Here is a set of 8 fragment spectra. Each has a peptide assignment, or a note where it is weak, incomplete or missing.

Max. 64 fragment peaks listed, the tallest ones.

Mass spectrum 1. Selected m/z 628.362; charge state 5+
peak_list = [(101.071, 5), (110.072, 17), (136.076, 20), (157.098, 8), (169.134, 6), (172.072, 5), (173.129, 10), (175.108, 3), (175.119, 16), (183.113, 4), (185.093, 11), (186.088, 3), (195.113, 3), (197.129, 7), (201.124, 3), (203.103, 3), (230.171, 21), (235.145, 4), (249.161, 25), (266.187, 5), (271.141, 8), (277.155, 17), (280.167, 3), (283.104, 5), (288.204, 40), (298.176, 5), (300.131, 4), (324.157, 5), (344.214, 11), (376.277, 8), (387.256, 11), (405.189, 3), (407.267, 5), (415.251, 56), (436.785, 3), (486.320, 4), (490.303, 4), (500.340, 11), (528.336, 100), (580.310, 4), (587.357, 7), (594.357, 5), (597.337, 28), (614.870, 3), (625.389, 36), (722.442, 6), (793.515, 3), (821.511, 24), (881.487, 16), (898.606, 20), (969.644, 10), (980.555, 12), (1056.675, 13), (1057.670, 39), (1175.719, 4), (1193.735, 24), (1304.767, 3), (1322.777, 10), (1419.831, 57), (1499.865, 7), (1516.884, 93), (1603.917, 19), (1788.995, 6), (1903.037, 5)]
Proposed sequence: [TMT6plex]-NALPPVLTTVNGQSPPEHSAPAK[TMT6plex]VVR - 99%
Intensity explained: 72%; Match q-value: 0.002; From protein: La-related protein 1 (LARP1, Q6PKG0); Taxon: Homo sapiens; Residues whose order the peaks leave open: L7-V10, G12-Q13, P21-V25
Explained peaks:
| m/z | ion |
|---|---|
| 175.119 | y1 |
| 898.606 | y6 |
| 969.644 | y7 |
| 1056.675 | y8 |
| 1193.735 | y9 |
| 1322.777 | y10 |
| 1419.831 | y11 |
| 1516.884 | y12 |
| 1603.917 | y13 |
| 1788.995 | y15 |
| 1903.037 | y16 |
| 344.214 | b1 |
| 415.251 | b2 |
| 528.336 | b3 |
| 625.389 | b4 |
| 722.442 | b5 |
| 821.511 | b6 |
| 1175.719 | y9-H2O |
| 1304.767 | y10-H2O |
| 1499.865 | y12-NH3 |
| 387.256 | a2 |
| 500.340 | a3 |
| 793.515 | a6 |
| 157.098 | SP-CO internal |
| 169.134 | PV-CO internal |
| 172.072 | NG internal |
| 173.129 | TV-CO internal |
| 175.108 | TT-CO internal |
| 183.113 | TV-H2O internal |
| 185.093 | SP internal |
| 186.088 | GQ internal |
| 195.113 | PP internal |
| 197.129 | PV internal |
| 201.124 | TV internal |
| 203.103 | TT internal |
| 271.141 | VNG internal |
| 300.131 | NGQ internal |
| 324.157 | PPE internal |
| 407.267 | LPPV internal |
| 101.071 | immonium Q |
| 110.072 | immonium H |
| 230.171 | whole tag |

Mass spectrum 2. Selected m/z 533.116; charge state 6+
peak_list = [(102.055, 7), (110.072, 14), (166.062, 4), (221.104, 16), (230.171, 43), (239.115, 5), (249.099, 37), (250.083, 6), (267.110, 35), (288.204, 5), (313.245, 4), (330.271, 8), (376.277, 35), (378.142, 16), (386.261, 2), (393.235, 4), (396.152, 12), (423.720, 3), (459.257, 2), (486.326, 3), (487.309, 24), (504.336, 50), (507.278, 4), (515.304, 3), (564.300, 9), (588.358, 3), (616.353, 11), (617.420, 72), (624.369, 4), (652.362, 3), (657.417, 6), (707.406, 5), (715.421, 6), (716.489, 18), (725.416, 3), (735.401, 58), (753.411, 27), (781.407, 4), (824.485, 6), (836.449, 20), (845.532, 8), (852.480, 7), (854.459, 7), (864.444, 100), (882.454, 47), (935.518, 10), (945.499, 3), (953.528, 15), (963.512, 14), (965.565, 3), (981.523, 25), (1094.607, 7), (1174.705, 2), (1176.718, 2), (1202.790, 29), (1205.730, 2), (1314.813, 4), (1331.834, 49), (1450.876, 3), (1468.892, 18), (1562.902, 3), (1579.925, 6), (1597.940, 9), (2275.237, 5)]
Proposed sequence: [TMT6plex]-YNGEPEHIERNDAPHK[TMT6plex]NTQEK[TMT6plex] - 80% or [TMT6plex]-YNGEPEHIERNDAPHK[TMT6plex]NTEQK[TMT6plex] - 5%
The peaks leave doubt about the order of one residue pair.
Explained peaks (best match):
| m/z | ion |
|---|---|
| 376.277 | y1 |
| 1205.730 | y6 |
| 2275.237 | y15 |
| 393.235 | b1 |
| 507.278 | b2 |
| 564.300 | b3 |
| 487.309 | y2-H2O |
| 616.353 | y3-NH3 |
| 102.055 | immonium E |
| 110.072 | immonium H |
| 230.171 | whole tag |

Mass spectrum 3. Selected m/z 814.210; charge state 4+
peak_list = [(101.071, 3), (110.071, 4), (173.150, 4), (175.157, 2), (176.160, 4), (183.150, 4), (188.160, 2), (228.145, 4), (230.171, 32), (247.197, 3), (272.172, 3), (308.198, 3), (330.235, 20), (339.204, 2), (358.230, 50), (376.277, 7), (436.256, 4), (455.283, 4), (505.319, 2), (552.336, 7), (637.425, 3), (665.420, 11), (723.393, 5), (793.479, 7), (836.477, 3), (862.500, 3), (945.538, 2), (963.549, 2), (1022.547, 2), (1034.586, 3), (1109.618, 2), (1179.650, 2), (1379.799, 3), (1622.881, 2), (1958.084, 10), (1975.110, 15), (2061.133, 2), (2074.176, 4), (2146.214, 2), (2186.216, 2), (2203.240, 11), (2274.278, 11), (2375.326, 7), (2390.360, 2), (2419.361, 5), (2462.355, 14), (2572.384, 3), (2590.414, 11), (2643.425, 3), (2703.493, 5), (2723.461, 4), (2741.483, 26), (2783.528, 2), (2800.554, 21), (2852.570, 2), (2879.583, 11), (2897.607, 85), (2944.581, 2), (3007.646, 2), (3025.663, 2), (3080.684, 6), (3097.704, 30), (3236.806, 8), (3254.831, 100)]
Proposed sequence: [TMT6plex]-QPPIQSTAGAVPVRNEK[TMT6plex]GEISMEK[TMT6plex] - 99%
Intensity explained: 36%; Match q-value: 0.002; From protein: Microfibrillar-associated protein 1 (MFAP1, P55081); Taxon: Homo sapiens; Residues whose order the peaks leave open: S6-G9, P12-R14, N15-E16, G18-E19, S21-M22
Explained peaks:
| m/z | ion |
|---|---|
| 376.277 | y1 |
| 505.319 | y2 |
| 723.393 | y4 |
| 836.477 | y5 |
| 1022.547 | y7 |
| 1379.799 | y8 |
| 1622.881 | y10 |
| 1975.110 | y13 |
| 2074.176 | y14 |
| 358.230 | b1 |
| 455.283 | b2 |
| 552.336 | b3 |
| 665.420 | b4 |
| 793.479 | b5 |
| 1109.618 | b9 |
| 1958.084 | y13-NH3 |
| 2572.384 | y20-NH3 |
| 2879.583 | y23-NH3 |
| 862.500 | b6-H2O |
| 963.549 | b7-H2O |
| 1034.586 | b8-H2O |
| 330.235 | a1 |
| 637.425 | a4 |
| 308.198 | PPI internal |
| 339.204 | PIQ internal |
| 436.256 | PPIQ internal |
| 101.071 | immonium Q |
| 230.171 | whole tag |

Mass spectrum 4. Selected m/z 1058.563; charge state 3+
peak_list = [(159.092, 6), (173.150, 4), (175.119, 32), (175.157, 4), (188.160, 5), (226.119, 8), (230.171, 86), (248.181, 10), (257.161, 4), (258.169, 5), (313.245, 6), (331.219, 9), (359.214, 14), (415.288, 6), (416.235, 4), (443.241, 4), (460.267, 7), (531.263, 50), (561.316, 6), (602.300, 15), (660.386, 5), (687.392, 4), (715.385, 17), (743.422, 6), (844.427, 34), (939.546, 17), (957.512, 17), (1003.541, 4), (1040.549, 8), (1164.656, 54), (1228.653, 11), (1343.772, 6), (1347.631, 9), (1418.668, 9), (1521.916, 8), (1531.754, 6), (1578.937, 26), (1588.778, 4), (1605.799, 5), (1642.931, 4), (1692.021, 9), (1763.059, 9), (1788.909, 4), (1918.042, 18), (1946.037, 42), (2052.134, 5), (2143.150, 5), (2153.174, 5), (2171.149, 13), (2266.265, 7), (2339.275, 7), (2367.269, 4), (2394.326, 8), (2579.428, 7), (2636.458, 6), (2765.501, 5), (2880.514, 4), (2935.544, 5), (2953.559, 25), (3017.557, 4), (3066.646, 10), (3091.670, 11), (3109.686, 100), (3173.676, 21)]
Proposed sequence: [TMT6plex]-EGDALELTC[Carbamidomethyl]EAIGK[TMT6plex]PQPVM[Oxidation]VTWVR - 99%
Intensity explained: 72%; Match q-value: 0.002; From protein: Cell adhesion molecule 1 (CADM1, Q9BY67); Taxon: Homo sapiens; Residues whose order the peaks leave open: T8-E10, P15-Q16, P17-V18, W22-V23
Explained peaks:
| m/z | ion |
|---|---|
| 175.119 | y1 |
| 460.267 | y3 |
| 561.316 | y4 |
| 660.386 | y5 |
| 1003.541 | y8 |
| 1228.653 | y10 |
| 1642.931 | y12 |
| 359.214 | b1 |
| 416.235 | b2 |
| 531.263 | b3 |
| 602.300 | b4 |
| 715.385 | b5 |
| 844.427 | b6 |
| 957.512 | b7 |
| 1347.631 | b10 |
| 1418.668 | b11 |
| 1531.754 | b12 |
| 1588.778 | b13 |
| 1946.037 | b14 |
| 2171.149 | b16 |
| 2367.269 | b18 |
| 257.161 | y2-NH3 |
| 443.241 | y3-NH3 |
| 743.422 | y6-CH4SO |
| 939.546 | y8-CH4SO |
| 1164.656 | y10-CH4SO |
| 1521.916 | y11-CH4SO |
| 1578.937 | y12-CH4SO |
| 1692.021 | y13-CH4SO |
| 1763.059 | y14-CH4SO |
| 2052.134 | y16-CH4SO |
| 2153.174 | y17-CH4SO |
| 2266.265 | y18-CH4SO |
| 2579.428 | y21-CH4SO |
| 1040.549 | b8-H2O |
| 331.219 | a1 |
| 687.392 | a5 |
| 1918.042 | a14 |
| 2143.150 | a16 |
| 2339.275 | a18 |
| 3173.676 | parent |
| 159.092 | immonium W |
| 230.171 | whole tag |

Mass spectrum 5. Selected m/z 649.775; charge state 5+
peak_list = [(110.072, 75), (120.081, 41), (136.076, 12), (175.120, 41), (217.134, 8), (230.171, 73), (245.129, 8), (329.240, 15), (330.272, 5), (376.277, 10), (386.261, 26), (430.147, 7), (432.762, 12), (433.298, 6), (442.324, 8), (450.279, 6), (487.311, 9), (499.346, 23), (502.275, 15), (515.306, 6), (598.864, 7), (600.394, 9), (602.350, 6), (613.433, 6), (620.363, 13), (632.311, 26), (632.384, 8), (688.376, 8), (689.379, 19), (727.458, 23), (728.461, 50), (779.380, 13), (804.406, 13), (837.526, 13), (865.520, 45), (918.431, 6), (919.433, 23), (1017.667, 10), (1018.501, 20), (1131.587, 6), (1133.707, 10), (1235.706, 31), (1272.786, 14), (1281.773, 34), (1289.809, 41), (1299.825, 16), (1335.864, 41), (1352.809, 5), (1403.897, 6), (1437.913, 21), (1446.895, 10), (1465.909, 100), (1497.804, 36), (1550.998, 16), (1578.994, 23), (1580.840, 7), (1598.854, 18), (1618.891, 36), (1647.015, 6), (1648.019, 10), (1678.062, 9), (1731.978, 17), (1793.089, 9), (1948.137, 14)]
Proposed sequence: [TMT6plex]-AESDFVK[TMT6plex]FDTPFLPK[TMT6plex]PLFFRR - 90%
Intensity explained: 29%; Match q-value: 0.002; From protein: Ribosomal RNA processing protein 1 homolog B (RRP1B, Q14684); Taxon: Homo sapiens; Residues whose order the peaks leave open: A1-D4, V6-K7, F8-D9, P11-L13, P14-R20
Explained peaks:
| m/z | ion |
|---|---|
| 175.120 | y1 |
| 1289.809 | y8 |
| 1647.015 | y11 |
| 632.311 | b4 |
| 779.380 | b5 |
| 1235.706 | b7 |
| 1497.804 | b9 |
| 1598.854 | b10 |
| 1272.786 | y8-NH3 |
| 1580.840 | b10-H2O |
| 620.363 | K[TMT6plex]FD internal |
| 120.081 | immonium F |
| 230.171 | whole tag |
| 1648.019 | y11 M+1 |

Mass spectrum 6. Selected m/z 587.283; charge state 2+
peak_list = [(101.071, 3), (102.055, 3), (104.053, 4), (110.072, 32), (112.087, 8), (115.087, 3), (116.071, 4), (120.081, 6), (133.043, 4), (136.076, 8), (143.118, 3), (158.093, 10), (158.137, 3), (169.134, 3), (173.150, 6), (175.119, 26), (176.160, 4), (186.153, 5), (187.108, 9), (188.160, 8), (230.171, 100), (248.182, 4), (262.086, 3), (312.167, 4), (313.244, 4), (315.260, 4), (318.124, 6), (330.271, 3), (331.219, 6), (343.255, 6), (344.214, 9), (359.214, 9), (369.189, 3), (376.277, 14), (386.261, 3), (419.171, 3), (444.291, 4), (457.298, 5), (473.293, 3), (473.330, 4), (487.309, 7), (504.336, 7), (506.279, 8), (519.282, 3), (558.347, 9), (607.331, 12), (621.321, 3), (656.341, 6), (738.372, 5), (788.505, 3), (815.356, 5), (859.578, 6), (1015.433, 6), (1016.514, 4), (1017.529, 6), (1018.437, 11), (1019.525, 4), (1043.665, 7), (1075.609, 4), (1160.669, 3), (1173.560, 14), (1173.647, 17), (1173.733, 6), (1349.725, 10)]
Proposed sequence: [TMT6plex]-EFTMTC[Carbamidomethyl]R - 90%
Intensity explained: 44%; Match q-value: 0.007; From protein: RISC-loading complex subunit TARBP2 (TARBP2, Q15633); Taxon: Homo sapiens; Residues whose order the peaks leave open: T5-C6
Explained peaks:
| m/z | ion |
|---|---|
| 175.119 | y1 |
| 815.356 | y6 |
| 359.214 | b1 |
| 506.279 | b2 |
| 607.331 | b3 |
| 738.372 | b4 |
| 158.093 | y1-NH3 |
| 318.124 | y2-NH3 |
| 419.171 | y3-NH3 |
| 331.219 | a1 |
| 1173.560 | parent |
| 102.055 | immonium E |
| 104.053 | immonium M |
| 112.087 | immonium R-NH3 |
| 120.081 | immonium F |
| 133.043 | immonium C(cam) |
| 230.171 | whole tag |

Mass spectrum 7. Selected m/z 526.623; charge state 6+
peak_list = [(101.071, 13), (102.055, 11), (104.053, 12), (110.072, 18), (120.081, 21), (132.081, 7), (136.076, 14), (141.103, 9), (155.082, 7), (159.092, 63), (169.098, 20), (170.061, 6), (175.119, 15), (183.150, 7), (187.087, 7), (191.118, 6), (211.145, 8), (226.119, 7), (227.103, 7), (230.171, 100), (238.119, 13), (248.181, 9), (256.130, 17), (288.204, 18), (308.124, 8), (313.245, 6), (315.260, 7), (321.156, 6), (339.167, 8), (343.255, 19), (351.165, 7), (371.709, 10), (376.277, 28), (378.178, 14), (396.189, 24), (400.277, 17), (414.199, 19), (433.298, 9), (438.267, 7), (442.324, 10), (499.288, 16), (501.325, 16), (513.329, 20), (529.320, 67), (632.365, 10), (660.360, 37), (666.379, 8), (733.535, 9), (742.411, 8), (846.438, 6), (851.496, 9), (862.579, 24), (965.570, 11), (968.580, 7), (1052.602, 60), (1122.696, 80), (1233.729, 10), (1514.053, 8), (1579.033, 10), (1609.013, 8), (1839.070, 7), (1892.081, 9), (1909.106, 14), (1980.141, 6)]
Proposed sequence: [TMT6plex]-LGEMWNNTAADDK[TMT6plex]QPYEK[TMT6plex]K[TMT6plex] - 99%
Intensity explained: 56%; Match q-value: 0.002; From protein: High mobility group protein B1 (HMGB1, P09429); Taxon: Homo sapiens; Residues whose order the peaks leave open: N6-T8, A10-Q14
Explained peaks:
| m/z | ion |
|---|---|
| 376.277 | y1 |
| 733.535 | y2 |
| 862.579 | y3 |
| 513.329 | y4 2+ |
| 1122.696 | y5 |
| 1909.106 | y10 |
| 1980.141 | y11 |
| 343.255 | b1 |
| 400.277 | b2 |
| 529.320 | b3 |
| 660.360 | b4 |
| 846.438 | b5 |
| 1233.729 | y6-NH3 |
| 1892.081 | y10-NH3 |
| 315.260 | a1 |
| 501.325 | a3 |
| 632.365 | a4 |
| 226.119 | QP internal |
| 101.071 | immonium Q |
| 102.055 | immonium E |
| 104.053 | immonium M |
| 136.076 | immonium Y |
| 159.092 | immonium W |
| 230.171 | whole tag |

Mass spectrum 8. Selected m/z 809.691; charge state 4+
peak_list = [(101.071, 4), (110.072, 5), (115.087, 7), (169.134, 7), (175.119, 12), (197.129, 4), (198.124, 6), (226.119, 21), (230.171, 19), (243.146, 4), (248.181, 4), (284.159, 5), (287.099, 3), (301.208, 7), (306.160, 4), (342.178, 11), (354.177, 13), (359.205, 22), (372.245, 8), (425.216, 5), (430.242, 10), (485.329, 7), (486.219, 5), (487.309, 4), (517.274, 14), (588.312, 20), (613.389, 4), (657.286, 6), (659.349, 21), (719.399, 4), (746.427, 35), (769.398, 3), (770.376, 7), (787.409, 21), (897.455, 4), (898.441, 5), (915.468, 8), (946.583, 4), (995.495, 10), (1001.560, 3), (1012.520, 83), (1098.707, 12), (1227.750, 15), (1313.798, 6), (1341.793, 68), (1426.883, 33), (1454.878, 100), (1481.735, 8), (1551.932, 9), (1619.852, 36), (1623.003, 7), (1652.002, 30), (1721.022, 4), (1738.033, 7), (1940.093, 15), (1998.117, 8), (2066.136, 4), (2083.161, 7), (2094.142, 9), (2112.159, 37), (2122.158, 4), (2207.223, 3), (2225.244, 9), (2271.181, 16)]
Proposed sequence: [TMT6plex]-AALQQK[TMT6plex]ENLPVSSDGNLPQQAASAPSR - 99%
Intensity explained: 73%; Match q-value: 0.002; From protein: Apoptosis-stimulating of p53 protein 2 (TP53BP2, Q13625); Taxon: Homo sapiens; Residues whose order the peaks leave open: Q5-K6, V11-S12, S13-D14, G15-L17, P25-S26
Explained peaks:
| m/z | ion |
|---|---|
| 175.119 | y1 |
| 359.205 | y3 |
| 430.242 | y4 |
| 517.274 | y5 |
| 588.312 | y6 |
| 659.349 | y7 |
| 787.409 | y8 |
| 915.468 | y9 |
| 1012.520 | y10 |
| 301.208 | b1 |
| 372.245 | b2 |
| 485.329 | b3 |
| 613.389 | b4 |
| 1098.707 | b6 |
| 1227.750 | b7 |
| 1341.793 | b8 |
| 1454.878 | b9 |
| 1551.932 | b10 |
| 1738.033 | b12 |
| 1940.093 | b14 |
| 342.178 | y3-NH3 |
| 769.398 | y8-H2O |
| 770.376 | y8-NH3 |
| 897.455 | y9-H2O |
| 898.441 | y9-NH3 |
| 995.495 | y10-NH3 |
| 2094.142 | b16-NH3 |
| 2207.223 | b17-NH3 |
| 1313.798 | a8 |
| 1426.883 | a9 |
| 169.134 | PV-CO internal |
| 197.129 | PV internal |
| 198.124 | PQ-CO internal |
| 226.119 | PQ internal |
| 284.159 | PVS internal |
| 287.099 | DGN internal |
| 354.177 | PQQ internal |
| 425.216 | PQQA internal |
| 486.219 | PVSSD internal |
| 487.309 | K[TMT6plex]E internal |
| 101.071 | immonium Q |
| 230.171 | whole tag |

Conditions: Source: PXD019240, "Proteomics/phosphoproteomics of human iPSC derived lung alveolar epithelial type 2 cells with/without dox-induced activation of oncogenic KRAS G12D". The sample material stems from Homo sapiens. Proteins were proteolysed with trypsin. The measurements were made on Q Exactive HF-X. Fragments with a clear isotope pattern were recalculated as singly charged ions.